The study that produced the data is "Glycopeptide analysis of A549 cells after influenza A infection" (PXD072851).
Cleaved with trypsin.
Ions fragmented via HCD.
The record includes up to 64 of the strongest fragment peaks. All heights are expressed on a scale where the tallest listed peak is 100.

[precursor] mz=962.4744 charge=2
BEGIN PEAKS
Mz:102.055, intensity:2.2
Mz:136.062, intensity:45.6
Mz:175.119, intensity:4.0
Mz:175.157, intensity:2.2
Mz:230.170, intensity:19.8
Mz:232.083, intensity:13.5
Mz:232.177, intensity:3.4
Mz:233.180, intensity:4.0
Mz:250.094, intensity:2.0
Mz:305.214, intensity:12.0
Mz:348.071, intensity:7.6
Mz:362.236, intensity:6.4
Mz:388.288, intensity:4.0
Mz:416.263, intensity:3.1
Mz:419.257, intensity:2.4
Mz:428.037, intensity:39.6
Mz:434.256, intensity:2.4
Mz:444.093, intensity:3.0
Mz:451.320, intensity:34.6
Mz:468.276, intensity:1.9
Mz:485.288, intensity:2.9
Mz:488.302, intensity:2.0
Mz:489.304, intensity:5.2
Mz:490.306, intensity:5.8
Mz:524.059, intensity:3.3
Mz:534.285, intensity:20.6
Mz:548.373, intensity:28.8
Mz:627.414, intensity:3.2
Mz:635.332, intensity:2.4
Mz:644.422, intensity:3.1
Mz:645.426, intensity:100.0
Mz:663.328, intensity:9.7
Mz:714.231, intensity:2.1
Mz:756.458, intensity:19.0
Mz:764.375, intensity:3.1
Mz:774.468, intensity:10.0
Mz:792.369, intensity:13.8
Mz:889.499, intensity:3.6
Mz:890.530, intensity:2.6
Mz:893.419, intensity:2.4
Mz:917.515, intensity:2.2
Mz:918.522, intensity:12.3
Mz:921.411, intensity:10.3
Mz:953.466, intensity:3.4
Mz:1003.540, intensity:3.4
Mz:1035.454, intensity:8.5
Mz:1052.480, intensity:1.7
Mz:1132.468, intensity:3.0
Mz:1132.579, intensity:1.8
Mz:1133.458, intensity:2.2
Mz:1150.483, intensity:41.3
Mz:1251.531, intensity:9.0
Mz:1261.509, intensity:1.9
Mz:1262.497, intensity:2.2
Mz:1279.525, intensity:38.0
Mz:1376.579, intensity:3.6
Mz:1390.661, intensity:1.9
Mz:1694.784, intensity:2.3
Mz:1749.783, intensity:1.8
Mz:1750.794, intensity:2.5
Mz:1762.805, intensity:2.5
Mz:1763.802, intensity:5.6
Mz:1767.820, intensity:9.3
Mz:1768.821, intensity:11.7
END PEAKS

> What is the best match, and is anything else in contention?
(+304.21)-GGDEEENDEPPK(+304.21), secure

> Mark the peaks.
451.320: y1
548.373: y2
645.426: y3
774.468: y4
889.499: y5
1003.540: y6
1132.579: y7
1390.661: y9
362.236: b1
419.257: b2
534.285: b3
663.328: b4
792.369: b5
921.411: b6
1035.454: b7
1150.483: b8
1279.525: b9
1376.579: b10
627.414: y3-H2O
756.458: y4-H2O
1132.468: b8-H2O
1133.458: b8-NH3
1261.509: b9-H2O
1262.497: b9-NH3
635.332: a4
764.375: a5
893.419: a6
1251.531: a9
953.466: precursor-H2O^2
102.055: E immonium
305.214: tag ion

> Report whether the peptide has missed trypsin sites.
Zero missed sites.

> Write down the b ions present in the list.
b1, b2, b3, b4, b5, b6, b7, b8, b9 and b10.

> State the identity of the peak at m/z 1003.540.
That's y6 at m/z 1003.540, in other words the last 6 residues (NDEPPK), charge 1+.